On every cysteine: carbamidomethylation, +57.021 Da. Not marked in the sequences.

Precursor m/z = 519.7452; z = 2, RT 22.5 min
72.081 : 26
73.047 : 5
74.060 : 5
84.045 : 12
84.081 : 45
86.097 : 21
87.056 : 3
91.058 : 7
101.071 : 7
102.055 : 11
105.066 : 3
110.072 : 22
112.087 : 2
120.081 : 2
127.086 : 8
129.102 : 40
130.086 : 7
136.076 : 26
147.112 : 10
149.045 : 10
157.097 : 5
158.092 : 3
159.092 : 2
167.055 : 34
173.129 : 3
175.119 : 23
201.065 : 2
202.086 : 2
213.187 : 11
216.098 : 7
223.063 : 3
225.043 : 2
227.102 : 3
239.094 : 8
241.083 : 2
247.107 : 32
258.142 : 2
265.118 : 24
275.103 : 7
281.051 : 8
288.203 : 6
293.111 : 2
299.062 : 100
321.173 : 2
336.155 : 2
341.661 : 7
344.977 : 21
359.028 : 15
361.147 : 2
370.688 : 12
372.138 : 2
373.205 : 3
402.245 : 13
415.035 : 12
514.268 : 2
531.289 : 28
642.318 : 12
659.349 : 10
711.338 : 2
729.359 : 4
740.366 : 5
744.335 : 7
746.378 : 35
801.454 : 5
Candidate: EYSQENIR, confident
Modifications: none; Molecular formula: C43H67N13O17; Mass error: -1.9 ppm; Intensity explained: 33%; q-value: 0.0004; From protein: Regulator of G-protein signaling 7 (DPMN_034342, A0A9D4M6N8); Organism: Dreissena polymorpha; Observed mass: 1037.476 Da; Order taken from the database: E1-Y2
Ion assignments:
175.119  y1
288.203  y2
402.245  y3
531.289  y4
659.349  y5
746.378  y6
293.111  b2
158.092  y1-NH3
642.318  y5-NH3
321.173  y5-H2O 2+
729.359  y6-NH3
275.103  b2-H2O
102.055  a1
265.118  a2
84.045  immonium E-H2O
86.097  immonium L/I
87.056  immonium N
101.071  immonium Q
112.087  immonium R-NH3
136.076  immonium Y

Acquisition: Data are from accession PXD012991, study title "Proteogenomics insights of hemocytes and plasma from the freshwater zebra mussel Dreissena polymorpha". The origin of the sample is Dreissena polymorpha. Proteins were proteolysed with trypsin. MS used: Q Exactive.